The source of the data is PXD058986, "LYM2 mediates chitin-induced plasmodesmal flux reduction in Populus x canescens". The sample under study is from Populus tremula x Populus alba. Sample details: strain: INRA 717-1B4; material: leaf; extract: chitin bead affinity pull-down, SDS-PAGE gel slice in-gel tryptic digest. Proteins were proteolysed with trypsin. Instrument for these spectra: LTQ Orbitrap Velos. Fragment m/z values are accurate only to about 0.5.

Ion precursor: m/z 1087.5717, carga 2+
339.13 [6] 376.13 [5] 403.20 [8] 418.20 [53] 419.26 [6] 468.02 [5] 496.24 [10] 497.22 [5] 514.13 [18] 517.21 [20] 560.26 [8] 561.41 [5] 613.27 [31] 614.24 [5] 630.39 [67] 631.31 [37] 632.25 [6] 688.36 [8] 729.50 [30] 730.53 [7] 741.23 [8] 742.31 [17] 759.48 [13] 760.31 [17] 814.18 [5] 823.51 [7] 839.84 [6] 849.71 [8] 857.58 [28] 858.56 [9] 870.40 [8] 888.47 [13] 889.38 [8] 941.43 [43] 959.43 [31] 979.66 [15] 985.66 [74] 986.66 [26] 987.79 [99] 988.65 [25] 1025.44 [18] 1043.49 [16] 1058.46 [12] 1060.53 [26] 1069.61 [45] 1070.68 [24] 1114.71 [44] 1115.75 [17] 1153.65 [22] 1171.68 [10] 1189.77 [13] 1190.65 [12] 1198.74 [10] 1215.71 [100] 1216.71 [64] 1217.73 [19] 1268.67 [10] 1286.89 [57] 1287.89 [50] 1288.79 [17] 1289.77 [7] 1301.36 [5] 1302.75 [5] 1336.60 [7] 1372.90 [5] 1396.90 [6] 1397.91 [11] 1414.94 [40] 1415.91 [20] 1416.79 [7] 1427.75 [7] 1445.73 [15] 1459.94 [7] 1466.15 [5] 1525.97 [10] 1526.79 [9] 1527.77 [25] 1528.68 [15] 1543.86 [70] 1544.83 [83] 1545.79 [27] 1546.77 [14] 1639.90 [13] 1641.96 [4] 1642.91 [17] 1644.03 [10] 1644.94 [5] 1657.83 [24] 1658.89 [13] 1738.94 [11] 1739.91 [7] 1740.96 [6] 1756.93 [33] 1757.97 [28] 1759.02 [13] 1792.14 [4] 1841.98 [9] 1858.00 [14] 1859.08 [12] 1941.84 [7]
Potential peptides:
#1 EAPSFVEQATEQQVLVTGIK, probability 99%
Monoisotopic mass: 2173.1267 Da; Precursor error: +1.0 ppm; Residues the ladder does not order: E1-A2, P3-F5, G18-K20
Fragment annotation: 418.20 y(4) | 419.26 y(4) isotope | 517.21 y(5) | 613.27 b(6)-H2O | 614.24 b(6)-H2O isotope | 630.39 y(6) | 729.50 y(7) | 730.53 y(7) isotope | 742.31 b(7)-H2O | 760.31 b(7) | 857.58 y(8) | 858.56 y(8) isotope | 870.40 b(8)-H2O | 888.47 b(8) | 889.38 b(8) isotope | 941.43 b(9)-H2O | 959.43 b(9) | 985.66 y(9) | 986.66 y(9) isotope | 987.79 y(18)++ | 1043.49 b(10)-NH3 | 1060.53 b(10) | 1114.71 y(10) | 1115.75 y(10) isotope | 1198.74 y(11)-NH3 | 1215.71 y(11) | 1216.71 y(11) isotope | 1268.67 y(12)-H2O | 1286.89 y(12) | 1287.89 y(12) isotope | 1396.90 y(13)-H2O | 1414.94 y(13) | 1415.91 y(13) isotope | 1427.75 b(13)-H2O | 1445.73 b(13) | 1527.77 b(14)-NH3 | 1528.68 b(14)-NH3 isotope | 1543.86 y(14) | 1544.83 b(14) | 1545.79 b(14) isotope | 1639.90 b(15)-H2O | 1642.91 y(15) | 1644.03 y(15) isotope | 1657.83 b(15) | 1658.89 b(15) isotope | 1738.94 b(16)-H2O | 1756.93 b(16) | 1757.97 b(16) isotope | 1858.00 b(17) | 1859.08 b(17) isotope